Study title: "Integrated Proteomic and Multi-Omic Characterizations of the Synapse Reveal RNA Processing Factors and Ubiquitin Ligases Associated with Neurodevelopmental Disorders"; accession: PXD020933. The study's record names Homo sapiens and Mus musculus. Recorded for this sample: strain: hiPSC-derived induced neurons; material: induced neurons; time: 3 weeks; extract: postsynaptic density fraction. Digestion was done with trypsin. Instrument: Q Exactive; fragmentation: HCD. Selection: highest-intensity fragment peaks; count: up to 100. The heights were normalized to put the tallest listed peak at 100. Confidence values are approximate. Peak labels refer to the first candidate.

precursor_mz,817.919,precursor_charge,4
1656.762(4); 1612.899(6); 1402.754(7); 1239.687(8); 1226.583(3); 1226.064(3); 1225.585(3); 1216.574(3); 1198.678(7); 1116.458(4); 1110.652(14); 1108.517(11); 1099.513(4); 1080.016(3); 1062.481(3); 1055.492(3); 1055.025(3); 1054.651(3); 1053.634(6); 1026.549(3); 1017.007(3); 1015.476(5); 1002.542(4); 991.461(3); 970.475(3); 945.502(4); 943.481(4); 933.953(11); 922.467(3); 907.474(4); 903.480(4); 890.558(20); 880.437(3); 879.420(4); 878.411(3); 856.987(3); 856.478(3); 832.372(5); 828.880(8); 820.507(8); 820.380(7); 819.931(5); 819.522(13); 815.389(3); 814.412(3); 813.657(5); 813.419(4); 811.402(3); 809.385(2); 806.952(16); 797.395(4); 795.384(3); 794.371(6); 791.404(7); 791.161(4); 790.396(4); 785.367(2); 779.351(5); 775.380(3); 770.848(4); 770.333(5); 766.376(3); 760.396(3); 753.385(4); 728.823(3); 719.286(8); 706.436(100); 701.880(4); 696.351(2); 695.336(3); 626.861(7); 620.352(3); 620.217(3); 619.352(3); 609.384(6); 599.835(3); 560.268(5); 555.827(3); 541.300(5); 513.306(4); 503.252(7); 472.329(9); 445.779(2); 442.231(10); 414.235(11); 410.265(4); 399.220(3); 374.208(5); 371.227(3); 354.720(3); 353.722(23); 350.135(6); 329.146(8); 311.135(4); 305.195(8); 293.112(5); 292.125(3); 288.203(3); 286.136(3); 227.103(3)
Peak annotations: 288.203 -> y(2) +LR | 472.329 -> y(4) +AI | 609.384 -> y(5) +H | 305.195 -> y(5) 2+ | 706.436 -> y(6) +P | 353.722 -> y(6) 2+ | 819.522 -> y(7) +L | 410.265 -> y(7) 2+ | 890.558 -> y(8) +A | 445.779 -> y(8) 2+ | 1053.634 -> y(9) +Y | 1110.652 -> y(10) +G | 555.827 -> y(10) 2+ | 1239.687 -> y(11) +E | 620.352 -> y(11) 2+ | 1402.754 -> y(12) +Y | 701.880 -> y(12) 2+ | 1612.899 -> y(14) +PI | 806.952 -> y(14) 2+ | 856.478 -> y(15) 2+ +V | 779.351 -> b(15) 2+ | 1656.762 -> b(16) +V | 933.953 -> b(18) 2+ +PI | 1080.016 -> b(20) 2+ +YE | 1108.517 -> b(21) 2+ +G | 1225.585 -> b(23) 2+ +YA | 1099.513 -> b(21)-H2O 2+ | 1216.574 -> b(23)-H2O 2+ | 813.419 -> prec-H2O 4+ | 813.657 -> prec-NH3 4+ | 293.112 -> YE internal | 329.146 -> GDGV internal | 350.135 -> YEG internal | 371.227 -> TGIV internal | 374.208 -> PIY internal | 503.252 -> PIYE internal | 856.987 -> y(15) 2+ M+1
Best candidate: TTGIVM(+15.99)DSGDGVTH(+57.02)IVPIYEGYALPHAILR [25%]; (+57.02)-TTGIVM(+15.99)DSGDGVTHIVPIYEGYALPHAILR [5%]; something unlisted [70%]
Measured neutral mass: 3267.647 Da